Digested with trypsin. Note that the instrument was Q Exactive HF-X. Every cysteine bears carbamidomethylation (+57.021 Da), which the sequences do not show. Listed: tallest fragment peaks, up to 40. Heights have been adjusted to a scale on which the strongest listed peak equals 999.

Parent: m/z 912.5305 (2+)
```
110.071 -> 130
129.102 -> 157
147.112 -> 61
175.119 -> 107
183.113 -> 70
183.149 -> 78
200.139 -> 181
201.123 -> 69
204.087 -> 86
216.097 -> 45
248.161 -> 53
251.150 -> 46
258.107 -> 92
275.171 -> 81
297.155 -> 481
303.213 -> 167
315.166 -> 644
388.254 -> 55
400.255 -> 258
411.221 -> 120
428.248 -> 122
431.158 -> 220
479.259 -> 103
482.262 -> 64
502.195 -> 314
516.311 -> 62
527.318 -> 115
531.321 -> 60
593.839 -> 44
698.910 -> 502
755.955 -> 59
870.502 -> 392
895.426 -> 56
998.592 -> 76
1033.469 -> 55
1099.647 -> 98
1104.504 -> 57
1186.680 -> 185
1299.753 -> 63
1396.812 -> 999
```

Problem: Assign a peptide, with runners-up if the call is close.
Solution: VTNIPISTKPIEVEKR
Conf.: 99%

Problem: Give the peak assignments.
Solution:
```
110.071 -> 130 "?"
129.102 -> 157 "?"
147.112 -> 61 "?"
175.119 -> 107 "y1"
183.113 -> 70 "b2-H2O"
183.149 -> 78 "?"
200.139 -> 181 "?"
201.123 -> 69 "b2"
204.087 -> 86 "?"
216.097 -> 45 "internal TN"
248.161 -> 53 "?"
251.150 -> 46 "?"
258.107 -> 92 "?"
275.171 -> 81 "?"
297.155 -> 481 "b3-H2O"
303.213 -> 167 "y2"
315.166 -> 644 "b3"
388.254 -> 55 "?"
400.255 -> 258 "a4"
411.221 -> 120 "b4-NH3"
428.248 -> 122 "b4"
431.158 -> 220 "?"
479.259 -> 103 "?"
482.262 -> 64 "?"
502.195 -> 314 "?"
516.311 -> 62 "?"
527.318 -> 115 "internal PISTK"
531.321 -> 60 "y4"
593.839 -> 44 "y10++"
698.910 -> 502 "y12++"
755.955 -> 59 "?"
870.502 -> 392 "y7"
895.426 -> 56 "?"
998.592 -> 76 "y8"
1033.469 -> 55 "?"
1099.647 -> 98 "y9"
1104.504 -> 57 "?"
1186.680 -> 185 "y10"
1299.753 -> 63 "y11"
1396.812 -> 999 "y12"
```

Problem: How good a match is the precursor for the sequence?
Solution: Expected m/z 912.5331; deviation -2.8 ppm.

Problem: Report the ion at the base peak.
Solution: For m/z 1396.812, the assignment is y12: the last 12 residues (PISTKPIEVEKR), charge 1+.

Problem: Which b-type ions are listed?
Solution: b2, b3 and b4.